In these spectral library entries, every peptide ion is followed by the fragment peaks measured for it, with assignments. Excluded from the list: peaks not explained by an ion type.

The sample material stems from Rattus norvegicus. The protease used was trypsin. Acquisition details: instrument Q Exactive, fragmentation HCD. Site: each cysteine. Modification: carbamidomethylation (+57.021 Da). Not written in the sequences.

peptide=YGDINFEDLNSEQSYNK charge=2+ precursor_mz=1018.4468
261.16 17 y2+
336.12 100 b3+
421.21 38 a4+
424.21 19 y3+
449.21 11 b4+
511.25 21 y4+
546.21 15 b5-NH3+
639.31 25 y5+
855.38 22 y7+
969.42 22 y8+
1082.50 16 y9+
1197.54 28 y10+
1326.57 41 y11+
1473.65 31 y12+
1587.70 30 y13+
Probability: 99%